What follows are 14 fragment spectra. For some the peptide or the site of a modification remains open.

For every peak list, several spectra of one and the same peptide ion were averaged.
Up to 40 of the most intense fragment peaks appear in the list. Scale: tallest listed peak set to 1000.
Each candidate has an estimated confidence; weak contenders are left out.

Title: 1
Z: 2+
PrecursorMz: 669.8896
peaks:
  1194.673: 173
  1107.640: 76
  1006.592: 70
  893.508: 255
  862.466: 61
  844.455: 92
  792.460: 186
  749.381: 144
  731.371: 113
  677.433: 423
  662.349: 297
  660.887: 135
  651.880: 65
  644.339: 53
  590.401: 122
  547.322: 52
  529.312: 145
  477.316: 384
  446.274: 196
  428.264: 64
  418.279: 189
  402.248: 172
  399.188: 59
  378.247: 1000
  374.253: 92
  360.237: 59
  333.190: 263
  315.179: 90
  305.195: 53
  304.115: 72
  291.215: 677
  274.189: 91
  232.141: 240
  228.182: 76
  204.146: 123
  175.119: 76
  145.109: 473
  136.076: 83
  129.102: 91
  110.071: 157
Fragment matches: y(1) (291.22), y(2) (378.25), y(3) (477.32), y(4) (590.40), y(5) (677.43), y(6) (792.46), y(7) (893.51), y(8) (1006.59), y(9) (1107.64), b(1) (232.14), b(2) (333.19), b(3) (446.27), b(4) (547.32), b(5) (662.35), b(6) (749.38), b(7) (862.47), y(1)-NH3 (274.19), y(2)-H2O (360.24), b(2)-H2O (315.18), b(3)-H2O (428.26), b(4)-H2O (529.31), b(5)-H2O (644.34), b(6)-H2O (731.37), b(7)-H2O (844.46), a(1) (204.15), a(2) (305.20), a(3) (418.28), parent-H2O^2 (660.89), int. TDS (304.12), intact tag (145.11)
Potential peptides:
1. (itraq4)-STLTDSLVSK(itraq4) [very high]

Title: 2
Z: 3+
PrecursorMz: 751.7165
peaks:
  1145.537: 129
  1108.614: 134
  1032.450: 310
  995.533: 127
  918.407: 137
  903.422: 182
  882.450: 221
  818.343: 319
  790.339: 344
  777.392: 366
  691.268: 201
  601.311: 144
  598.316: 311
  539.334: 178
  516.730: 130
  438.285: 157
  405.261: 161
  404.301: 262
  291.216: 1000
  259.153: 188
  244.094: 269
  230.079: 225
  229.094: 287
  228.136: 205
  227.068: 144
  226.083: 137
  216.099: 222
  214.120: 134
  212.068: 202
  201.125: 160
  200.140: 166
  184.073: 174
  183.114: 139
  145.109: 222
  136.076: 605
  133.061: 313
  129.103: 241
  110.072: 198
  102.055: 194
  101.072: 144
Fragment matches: y(1) (291.22), y(2) (438.29), y(3) (539.33), y(6) (882.45), y(7) (995.53), y(8) (1108.61), b(1) (259.15), b(7) (918.41), b(8) (1032.45), b(9) (1145.54), immonium E (102.06), intact tag (145.11)
Potential peptides:
1. (itraq4)-NSTNENNNILINNDTFK(itraq4) [very high]
Protein match: Protein PF3D7_1417600 (PF14_0175, Q8ILR9)

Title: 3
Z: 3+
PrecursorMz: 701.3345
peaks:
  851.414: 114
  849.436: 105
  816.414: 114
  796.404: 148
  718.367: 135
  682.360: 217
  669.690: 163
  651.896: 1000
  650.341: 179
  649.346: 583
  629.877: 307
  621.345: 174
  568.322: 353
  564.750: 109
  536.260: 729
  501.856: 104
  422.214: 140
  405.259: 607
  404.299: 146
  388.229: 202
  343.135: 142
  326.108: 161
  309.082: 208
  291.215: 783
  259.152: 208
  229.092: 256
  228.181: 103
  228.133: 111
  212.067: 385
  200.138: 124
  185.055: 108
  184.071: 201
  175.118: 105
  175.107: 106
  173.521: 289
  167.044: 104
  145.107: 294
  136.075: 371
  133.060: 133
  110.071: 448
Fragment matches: y(1) (291.22), y(2) (405.26), y(3) (568.32), y(4) (682.36), y(5) (796.40), b(1) (259.15), b(2) (422.21), b(3) (536.26), b(4) (649.35), y(2)-NH3 (388.23), b(5)-H2O (718.37), a(4) (621.35), int. NI-CO (200.14), int. NI (228.13), int. NN (229.09), int. NNN (343.14), immonium Y (136.08), intact tag (145.11), b(4) M+1 (650.34)
Potential peptides:
1. (itraq4)-NYNISNNNNNNNYNK(itraq4) [very high]
Protein match: Protein PFF0380w (PFF0380w, C6KSS5)

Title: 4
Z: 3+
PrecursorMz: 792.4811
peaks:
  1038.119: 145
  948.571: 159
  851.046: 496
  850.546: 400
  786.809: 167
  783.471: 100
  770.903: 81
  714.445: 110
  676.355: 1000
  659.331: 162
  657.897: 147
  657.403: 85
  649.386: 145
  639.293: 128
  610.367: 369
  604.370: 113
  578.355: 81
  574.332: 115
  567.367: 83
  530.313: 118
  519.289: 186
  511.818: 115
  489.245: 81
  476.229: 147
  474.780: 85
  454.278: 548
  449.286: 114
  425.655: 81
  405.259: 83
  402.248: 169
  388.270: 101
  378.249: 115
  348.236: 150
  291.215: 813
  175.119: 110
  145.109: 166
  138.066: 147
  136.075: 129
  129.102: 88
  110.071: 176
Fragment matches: y(1) (291.22), y(2) (454.28), y(4) (610.37), y(12)^2 (850.55), y(15)^2 (1038.12), b(4) (676.36), b(5)^2 (474.78), b(8)^2 (657.90), b(9)^2 (714.45), y(10)-NH3^2 (657.40), b(4)-NH3 (659.33), b(8)-NH3^2 (649.39), parent-NH3^3 (786.81), immonium Y (136.08), intact tag (145.11), y(12)^2 M+1 (851.05)
Potential peptides:
1. (itraq4)-RPYDK(itraq4)PLRIPLQGVYK(itraq4) [very high]

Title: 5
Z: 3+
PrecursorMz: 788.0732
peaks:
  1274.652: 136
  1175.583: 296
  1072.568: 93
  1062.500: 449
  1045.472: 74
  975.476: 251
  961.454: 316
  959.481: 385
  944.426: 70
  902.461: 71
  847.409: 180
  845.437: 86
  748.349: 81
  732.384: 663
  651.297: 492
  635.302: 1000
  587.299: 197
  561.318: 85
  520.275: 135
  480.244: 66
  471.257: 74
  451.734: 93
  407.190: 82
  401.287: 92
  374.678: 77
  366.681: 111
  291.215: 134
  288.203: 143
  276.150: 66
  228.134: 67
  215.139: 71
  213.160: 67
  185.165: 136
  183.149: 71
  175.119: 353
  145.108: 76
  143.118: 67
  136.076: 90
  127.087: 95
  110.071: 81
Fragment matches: y(1) (175.12), y(2) (288.20), y(3) (401.29), y(4) (561.32), y(6) (732.38), y(7) (847.41), y(8) (961.45), y(9) (1062.50), y(10) (1175.58), y(11) (1274.65), b(1) (276.15), b(4) (651.30), b(5) (748.35), b(8) (975.48), y(8)-NH3 (944.43), y(9)-NH3 (1045.47), b(4)-CH4SO (587.30), int. IV-CO (185.17), int. IV (213.16), int. IT (215.14), int. LGG (228.13), intact tag (145.11)
Potential peptides:
1. (itraq4)-MM(ox)LDPLGGIVITNDGNC(cam)ILR [moderate]
2. (itraq4)-MMLDP(ox)LGGIVITNDGNC(cam)ILR [very low]
3. (itraq4)-M(ox)MLDPLGGIVITNDGNC(cam)ILR [very low]

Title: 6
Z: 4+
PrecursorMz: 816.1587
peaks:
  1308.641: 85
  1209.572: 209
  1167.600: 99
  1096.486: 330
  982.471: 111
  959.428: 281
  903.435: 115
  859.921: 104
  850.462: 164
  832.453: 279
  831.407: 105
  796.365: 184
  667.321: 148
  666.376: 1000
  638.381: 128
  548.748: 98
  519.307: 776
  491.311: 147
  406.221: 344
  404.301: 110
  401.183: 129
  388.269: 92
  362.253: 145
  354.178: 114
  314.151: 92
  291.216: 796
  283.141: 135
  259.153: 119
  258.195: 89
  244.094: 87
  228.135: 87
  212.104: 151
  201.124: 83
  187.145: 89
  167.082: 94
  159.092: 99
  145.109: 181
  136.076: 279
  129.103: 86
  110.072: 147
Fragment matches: y(1) (291.22), y(4) (667.32), y(5) (796.37), y(6) (959.43), y(7) (1096.49), y(7)^2 (548.75), y(8) (1209.57), y(9) (1308.64), y(13)^2 (831.41), y(14)^2 (859.92), y(15)^2 (903.44), y(17)^2 (982.47), b(1) (259.15), b(2) (406.22), b(3) (519.31), b(4) (666.38), b(6) (850.46), b(6)-H2O (832.45), b(9)-H2O (1167.60), a(3) (491.31), a(4) (638.38), int. IS (201.12), int. PN (212.10), int. PNA (283.14), int. PNAA (354.18), immonium H (110.07), immonium Y (136.08), intact tag (145.11)
Potential peptides:
1. (itraq4)-NFIFPSFSTISASGPNAAVIHYEC(cam)TDK(itraq4) [very high]
Protein match: Aminopeptidase P (APP, A0A144A2H0)

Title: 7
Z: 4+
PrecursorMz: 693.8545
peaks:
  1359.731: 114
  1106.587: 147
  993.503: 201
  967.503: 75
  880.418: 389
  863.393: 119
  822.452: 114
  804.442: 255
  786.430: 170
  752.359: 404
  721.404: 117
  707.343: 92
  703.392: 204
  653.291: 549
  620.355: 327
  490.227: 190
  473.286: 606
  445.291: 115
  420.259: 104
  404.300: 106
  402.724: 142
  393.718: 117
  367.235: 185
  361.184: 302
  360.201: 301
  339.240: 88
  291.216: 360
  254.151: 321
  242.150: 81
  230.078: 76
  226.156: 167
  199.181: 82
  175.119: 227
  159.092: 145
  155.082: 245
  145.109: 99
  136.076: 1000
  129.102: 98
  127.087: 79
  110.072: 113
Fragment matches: y(1) (175.12), y(3) (361.18), y(4) (490.23), y(5) (653.29), y(6) (752.36), y(7) (880.42), y(8) (993.50), y(9) (1106.59), y(12) (1359.73), b(2) (360.20), b(3) (473.29), b(4) (620.36), b(5) (721.40), b(6) (822.45), y(7)-NH3 (863.39), b(5)-H2O (703.39), b(6)-H2O (804.44), b(7)-H2O (967.50), a(3) (445.29), int. PG-CO (127.09), int. PG (155.08), int. DN (230.08), int. QI (242.15), int. PGV (254.15), int. PGVL (367.24), immonium Y (136.08), intact tag (145.11)
Potential peptides:
1. (itraq4)-SQIFTTYADNQPGVLIQVYEGER [very high]

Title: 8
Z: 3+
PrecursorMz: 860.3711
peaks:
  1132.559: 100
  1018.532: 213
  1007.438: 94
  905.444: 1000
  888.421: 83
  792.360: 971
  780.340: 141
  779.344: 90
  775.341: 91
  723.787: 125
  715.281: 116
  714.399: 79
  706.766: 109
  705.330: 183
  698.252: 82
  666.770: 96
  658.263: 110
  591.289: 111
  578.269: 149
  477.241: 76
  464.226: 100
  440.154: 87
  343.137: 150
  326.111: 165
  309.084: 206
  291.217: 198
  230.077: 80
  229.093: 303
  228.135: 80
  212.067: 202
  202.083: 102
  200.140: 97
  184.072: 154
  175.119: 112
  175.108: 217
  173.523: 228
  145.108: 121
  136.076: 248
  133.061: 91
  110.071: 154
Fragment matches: y(1) (175.12), y(4) (477.24), y(5) (591.29), y(6) (705.33), y(7) (792.36), y(8) (905.44), y(9) (1018.53), y(10) (1132.56), y(7)-NH3 (775.34), y(8)-NH3 (888.42), b(3)-H3PO4 (464.23), b(4)-H3PO4 (578.27), b(6)-H3PO4 (779.34), b(8)-H3PO4 (1007.44), int. NS-H2O (184.07), int. NI-CO (200.14), int. NS (202.08), int. NI (228.14), int. NN (229.09), int. NNN (343.14), immonium Y (136.08), intact tag (145.11)
Potential peptides:
1. (itraq4)-SYS(ph)NSNNNNNNNIISNNSNTR [low]
2. (itraq4)-S(ph)YSNSNNNNNNNIISNNSNTR [low]
3. (itraq4)-SYSNS(ph)NNNNNNNIISNNSNTR [very low]

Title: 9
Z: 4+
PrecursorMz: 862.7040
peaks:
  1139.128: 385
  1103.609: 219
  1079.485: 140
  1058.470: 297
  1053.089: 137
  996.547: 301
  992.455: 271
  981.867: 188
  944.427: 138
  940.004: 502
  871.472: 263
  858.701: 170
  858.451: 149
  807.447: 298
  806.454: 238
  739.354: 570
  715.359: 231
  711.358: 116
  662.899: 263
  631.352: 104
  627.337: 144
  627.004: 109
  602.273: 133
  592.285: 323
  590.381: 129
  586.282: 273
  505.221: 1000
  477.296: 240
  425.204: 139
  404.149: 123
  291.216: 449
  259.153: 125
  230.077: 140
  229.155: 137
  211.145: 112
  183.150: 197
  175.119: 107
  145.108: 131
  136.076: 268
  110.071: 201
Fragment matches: y(1) (291.22), y(2) (477.30), y(3) (590.38), y(5) (806.45), y(8)^2 (662.90), y(11)^2 (807.45), y(12)^2 (871.47), y(13)^2 (940.00), y(13)^3 (627.00), y(14)^2 (996.55), y(15)^2 (1053.09), y(16)^2 (1103.61), y(17)^2 (1139.13), y(23)^3 (981.87), b(1) (259.15), b(3) (505.22), b(4) (602.27), b(5) (715.36), b(7) (944.43), b(8) (1058.47), parent-NH3^4 (858.45), int. PL-CO (183.15), int. PL (211.15), int. ND (230.08), immonium H (110.07), intact tag (145.11), y(13)^3 M+1 (627.34), parent-NH3^4 M+1 (858.70)
Potential peptides:
1. (itraq4)-NMDPLNDNIATLLHQSSDK(itraq4)FVSELWK(itraq4) [very high]

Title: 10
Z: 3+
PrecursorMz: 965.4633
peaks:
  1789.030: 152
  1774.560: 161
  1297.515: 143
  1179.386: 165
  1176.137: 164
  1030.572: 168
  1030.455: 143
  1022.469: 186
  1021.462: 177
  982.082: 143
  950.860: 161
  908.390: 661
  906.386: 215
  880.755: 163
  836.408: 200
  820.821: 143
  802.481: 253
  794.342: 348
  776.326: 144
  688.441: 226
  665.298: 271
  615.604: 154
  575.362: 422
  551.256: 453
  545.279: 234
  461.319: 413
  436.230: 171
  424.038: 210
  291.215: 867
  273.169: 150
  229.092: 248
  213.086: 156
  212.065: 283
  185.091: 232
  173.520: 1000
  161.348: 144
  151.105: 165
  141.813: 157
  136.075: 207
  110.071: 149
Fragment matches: y(1) (291.22), y(3) (461.32), y(4) (575.36), y(5) (688.44), y(6) (802.48), y(8) (1030.57), y(14)^2 (836.41), b(1) (273.17), b(2) (436.23), b(3) (551.26), b(4) (665.30), b(5) (794.34), b(6) (908.39), b(7) (1021.46), b(5)-H2O (776.33), int. PD-CO (185.09), int. PD (213.09), int. NN (229.09), immonium Y (136.08), b(7) M+1 (1022.47)
Potential peptides:
1. (itraq4)-QYDNENITTPDSNNNNNNINGIK(itraq4) [very high]

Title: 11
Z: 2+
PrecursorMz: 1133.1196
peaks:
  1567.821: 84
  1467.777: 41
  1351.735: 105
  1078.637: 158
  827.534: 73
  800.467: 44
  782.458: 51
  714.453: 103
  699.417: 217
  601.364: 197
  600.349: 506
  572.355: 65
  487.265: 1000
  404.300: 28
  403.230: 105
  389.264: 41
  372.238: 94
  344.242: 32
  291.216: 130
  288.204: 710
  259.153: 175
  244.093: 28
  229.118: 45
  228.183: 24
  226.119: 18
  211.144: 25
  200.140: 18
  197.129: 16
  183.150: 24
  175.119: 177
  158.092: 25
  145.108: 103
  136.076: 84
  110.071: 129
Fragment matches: y(1) (175.12), y(2) (288.20), y(3) (403.23), y(5) (601.36), y(6) (714.45), y(7) (827.53), y(9) (1078.64), y(12) (1351.74), b(1) (259.15), b(2) (372.24), b(3) (487.27), b(4) (600.35), b(5) (699.42), b(6) (800.47), y(1)-NH3 (158.09), b(6)-H2O (782.46), a(2) (344.24), a(4) (572.36), int. LD (229.12), immonium H (110.07), intact tag (145.11)
Potential peptides:
1. (itraq4)-NLDLVTNGTDNHLIVVDLR [very high]
Protein match: Serine hydroxymethyltransferase (SHMT, Q8I566)

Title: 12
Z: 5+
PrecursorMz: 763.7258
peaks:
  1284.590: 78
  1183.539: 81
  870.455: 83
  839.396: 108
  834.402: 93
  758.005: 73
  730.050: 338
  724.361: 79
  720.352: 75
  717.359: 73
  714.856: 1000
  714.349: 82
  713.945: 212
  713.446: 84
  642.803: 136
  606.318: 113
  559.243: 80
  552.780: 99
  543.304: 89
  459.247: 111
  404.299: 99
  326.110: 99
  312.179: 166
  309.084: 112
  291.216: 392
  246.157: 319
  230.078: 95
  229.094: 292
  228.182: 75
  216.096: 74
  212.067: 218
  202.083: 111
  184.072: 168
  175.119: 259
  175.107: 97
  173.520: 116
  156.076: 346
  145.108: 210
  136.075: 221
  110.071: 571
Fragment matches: y(1) (175.12), y(2) (312.18), y(3) (459.25), y(4) (606.32), y(5) (720.35), y(6) (834.40), b(7)^2 (552.78), b(12)^2 (839.40), immonium H (110.07), intact tag (145.11)
Potential peptides:
1. (itraq4)-NNSK(itraq4)EENVNNMDHNNNNNSNS(ph)NNNNFFHR [low]
2. (itraq4)-NNSK(itraq4)EENVNNMDHNNNNNS(ph)NSNNNNFFHR [low]
Protein match: Putative E3 ubiquitin-protein ligase protein PFF1365c (PFF1365c, C6KTB7)

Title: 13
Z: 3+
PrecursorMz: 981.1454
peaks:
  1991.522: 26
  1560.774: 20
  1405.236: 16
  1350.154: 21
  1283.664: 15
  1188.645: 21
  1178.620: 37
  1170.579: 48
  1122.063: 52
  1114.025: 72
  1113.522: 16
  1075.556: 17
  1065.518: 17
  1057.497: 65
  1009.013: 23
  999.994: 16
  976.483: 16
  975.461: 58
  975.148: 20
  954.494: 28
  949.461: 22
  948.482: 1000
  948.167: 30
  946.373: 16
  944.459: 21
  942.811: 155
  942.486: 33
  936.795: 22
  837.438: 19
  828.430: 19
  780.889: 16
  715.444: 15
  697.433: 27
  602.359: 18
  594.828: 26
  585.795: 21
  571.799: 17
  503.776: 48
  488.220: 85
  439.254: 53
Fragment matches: y(6)^2 (439.25), y(7)^2 (503.78), b(3) (488.22), b(6) (828.43), b(8) (1057.50), b(9) (1170.58), b(10) (1283.66), y(8)-H3PO4 (1075.56), y(9)-H3PO4 (1188.65), y(9)-H3PO4^2 (594.83), y(12)-H3PO4 (1560.77), y(12)-H3PO4^2 (780.89), y(13)-H3PO4^2 (837.44), y(18)-H3PO4^2 (1122.06), y(19)-H3PO4^2 (1178.62), parent-H3PO4^3 (948.48), parent-NH3^3 (975.46)
Potential peptides:
1. (itraq4)-NNDILNDNILNEELS(ph)EGEMIK(itraq4)R [very high]

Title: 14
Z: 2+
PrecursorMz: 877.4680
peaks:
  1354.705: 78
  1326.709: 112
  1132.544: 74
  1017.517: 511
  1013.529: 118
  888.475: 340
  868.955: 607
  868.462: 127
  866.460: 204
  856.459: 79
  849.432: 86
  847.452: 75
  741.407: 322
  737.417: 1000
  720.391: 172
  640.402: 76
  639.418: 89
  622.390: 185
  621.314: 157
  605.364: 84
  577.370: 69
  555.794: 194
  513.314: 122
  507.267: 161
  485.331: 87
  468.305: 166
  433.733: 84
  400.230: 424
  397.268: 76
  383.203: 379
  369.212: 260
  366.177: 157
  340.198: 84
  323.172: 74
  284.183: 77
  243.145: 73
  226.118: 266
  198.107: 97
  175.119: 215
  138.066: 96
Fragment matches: y(1) (175.12), y(3) (400.23), y(4) (513.31), y(6) (741.41), y(7) (888.48), y(8) (1017.52), y(9) (1132.54), b(3) (485.33), b(4) (622.39), b(5) (737.42), b(6) (866.46), b(6)^2 (433.73), b(7) (1013.53), b(7)^2 (507.27), b(8)^2 (555.79), b(9)^2 (621.31), b(10) (1354.71), y(3)-NH3 (383.20), b(2)-NH3 (397.27), b(3)-NH3 (468.31), b(4)-NH3 (605.36), b(5)-NH3 (720.39), b(6)-NH3 (849.43), a(10) (1326.71), parent-H2O^2 (868.46), parent-NH3^2 (868.96), int. PQ (226.12)
Potential peptides:
1. (itraq4)-RLAHDEFPMLPQR [very high]

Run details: Organism(s): Plasmodium falciparum. Frag. method: HCD.